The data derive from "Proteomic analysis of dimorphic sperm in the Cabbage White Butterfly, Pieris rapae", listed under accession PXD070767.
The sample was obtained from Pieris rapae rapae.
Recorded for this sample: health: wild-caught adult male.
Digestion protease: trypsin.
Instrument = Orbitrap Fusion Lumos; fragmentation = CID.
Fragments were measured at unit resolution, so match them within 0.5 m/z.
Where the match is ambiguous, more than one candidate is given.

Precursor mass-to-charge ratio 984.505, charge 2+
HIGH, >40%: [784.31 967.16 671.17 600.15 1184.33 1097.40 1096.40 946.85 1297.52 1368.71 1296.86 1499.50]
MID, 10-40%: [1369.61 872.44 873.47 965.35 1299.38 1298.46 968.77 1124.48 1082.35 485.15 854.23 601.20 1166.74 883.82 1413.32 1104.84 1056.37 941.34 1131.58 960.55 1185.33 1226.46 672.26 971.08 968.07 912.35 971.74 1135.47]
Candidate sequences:
  SVIGLSDAEIAQLADYFR (prob. 90%)
Modified residues: none
Chemical formula: C88H138N22O29
Precursor neutral mass: 1966.995 Da
Stretches of unproven order: V2-E9, I10-A11, Y16-R18
Fragment matches:
  485.15 y3+
  600.15 y4+
  601.20 y4+ 13C
  671.17 y5+
  784.31 y6+
  872.44 b9+
  912.35 y7+
  941.34 y17++
  1056.37 b11+
  1096.40 y9+
  1184.33 b12+
  1185.33 b12+ 13C
  1297.52 b13+
  1298.46 b13+ 13C
  1368.71 b14+
  1369.61 b14+ 13C